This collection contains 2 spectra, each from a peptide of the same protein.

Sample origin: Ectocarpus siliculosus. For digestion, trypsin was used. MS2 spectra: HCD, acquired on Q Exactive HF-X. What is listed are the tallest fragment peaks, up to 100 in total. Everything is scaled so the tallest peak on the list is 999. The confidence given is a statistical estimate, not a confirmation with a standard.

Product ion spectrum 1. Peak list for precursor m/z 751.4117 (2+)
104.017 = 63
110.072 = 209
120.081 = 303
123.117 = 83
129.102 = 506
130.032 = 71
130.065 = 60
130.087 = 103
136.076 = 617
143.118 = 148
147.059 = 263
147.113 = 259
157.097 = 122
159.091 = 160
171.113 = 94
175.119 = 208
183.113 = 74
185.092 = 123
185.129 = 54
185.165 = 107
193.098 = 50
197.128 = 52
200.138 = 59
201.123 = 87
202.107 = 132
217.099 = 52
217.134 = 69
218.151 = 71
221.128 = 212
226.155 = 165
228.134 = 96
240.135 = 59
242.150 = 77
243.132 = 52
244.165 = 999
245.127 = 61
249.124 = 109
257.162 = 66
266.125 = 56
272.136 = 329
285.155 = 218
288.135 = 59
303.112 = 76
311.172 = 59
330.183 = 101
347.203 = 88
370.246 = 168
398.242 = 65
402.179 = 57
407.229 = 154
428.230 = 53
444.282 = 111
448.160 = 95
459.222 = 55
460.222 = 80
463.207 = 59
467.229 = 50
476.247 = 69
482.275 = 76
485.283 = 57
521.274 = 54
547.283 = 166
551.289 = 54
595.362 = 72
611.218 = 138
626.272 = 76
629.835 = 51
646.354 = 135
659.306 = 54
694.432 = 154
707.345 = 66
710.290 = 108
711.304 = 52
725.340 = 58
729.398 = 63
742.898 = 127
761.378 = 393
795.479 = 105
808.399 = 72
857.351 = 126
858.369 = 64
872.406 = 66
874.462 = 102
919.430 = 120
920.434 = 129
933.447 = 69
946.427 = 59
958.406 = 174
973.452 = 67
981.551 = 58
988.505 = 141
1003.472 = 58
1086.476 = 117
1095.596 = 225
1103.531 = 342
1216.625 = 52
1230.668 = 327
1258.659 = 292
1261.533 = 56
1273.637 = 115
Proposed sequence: RDPILVTWNYPK
Chance of being right: 0.99
Next best: -
Peak labels: 129.102 -> y1-H2O, 130.087 -> y1-NH3, 136.076 -> imm. Y, 147.113 -> y1, 159.091 -> imm. W, 226.155 -> y2-H2O, 244.165 -> y2, 272.136 -> b2, 398.242 -> b7²⁺, 402.179 -> internal-TWN, 407.229 -> y3, 482.275 -> b4, 521.274 -> y4, 595.362 -> b5, 629.835 -> b10²⁺, 694.432 -> b6, 707.345 -> y5, 742.898 -> prec-NH3²⁺, 795.479 -> b7, 808.399 -> y6, 981.551 -> b8, 1095.596 -> b9, 1230.668 -> a10, 1258.659 -> b10

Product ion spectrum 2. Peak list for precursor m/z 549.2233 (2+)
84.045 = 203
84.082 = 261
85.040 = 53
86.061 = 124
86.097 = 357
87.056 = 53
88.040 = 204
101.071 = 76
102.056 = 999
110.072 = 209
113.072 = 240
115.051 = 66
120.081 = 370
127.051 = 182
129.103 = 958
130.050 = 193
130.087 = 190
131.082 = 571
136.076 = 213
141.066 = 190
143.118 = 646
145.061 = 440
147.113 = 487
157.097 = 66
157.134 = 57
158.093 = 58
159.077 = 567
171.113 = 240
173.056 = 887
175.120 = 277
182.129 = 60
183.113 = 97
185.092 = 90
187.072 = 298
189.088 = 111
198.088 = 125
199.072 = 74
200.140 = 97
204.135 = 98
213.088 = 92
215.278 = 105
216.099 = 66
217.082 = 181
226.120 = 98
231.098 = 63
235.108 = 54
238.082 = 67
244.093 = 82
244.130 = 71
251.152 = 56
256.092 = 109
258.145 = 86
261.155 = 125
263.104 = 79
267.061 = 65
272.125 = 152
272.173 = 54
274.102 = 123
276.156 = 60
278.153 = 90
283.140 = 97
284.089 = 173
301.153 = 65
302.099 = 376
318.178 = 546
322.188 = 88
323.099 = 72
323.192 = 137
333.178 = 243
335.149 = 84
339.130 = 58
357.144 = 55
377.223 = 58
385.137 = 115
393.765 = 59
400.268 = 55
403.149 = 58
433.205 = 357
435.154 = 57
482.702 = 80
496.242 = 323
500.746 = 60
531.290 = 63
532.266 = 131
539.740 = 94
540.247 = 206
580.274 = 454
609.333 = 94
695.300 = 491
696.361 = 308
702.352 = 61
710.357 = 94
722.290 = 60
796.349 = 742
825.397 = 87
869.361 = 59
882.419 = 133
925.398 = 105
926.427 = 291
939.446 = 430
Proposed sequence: DGETDFN[Deamidated]GNK
Chance of being right: 0.99
Next best: -
Peak labels: 84.045 -> imm. E-H2O, 84.082 -> imm. K-NH3, 87.056 -> imm. N, 88.040 -> a1, 102.056 -> imm. E, 120.081 -> imm. F, 129.103 -> y1-H2O, 130.087 -> y1-NH3, 145.061 -> a2, 147.113 -> y1, 173.056 -> b2, 244.130 -> y2-NH3, 261.155 -> y2, 274.102 -> a3, 284.089 -> b3-H2O, 301.153 -> y3-NH3, 302.099 -> b3, 318.178 -> y3, 385.137 -> b4-H2O, 403.149 -> b4, 433.205 -> y4, 435.154 -> internal-DFN[Deamidated]G, 482.702 -> y9-H2O²⁺, 580.274 -> y5, 695.300 -> y6, 796.349 -> y7, 925.398 -> y8

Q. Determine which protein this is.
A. PsbP C-terminal domain-containing protein (Esi_0368_0002, D8LLI1).

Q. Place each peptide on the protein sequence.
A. RDPILVTWNYPK (135-146), DGETDFNGNK (222-231).

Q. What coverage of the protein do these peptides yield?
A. 22 of 298 residues; coverage 7%.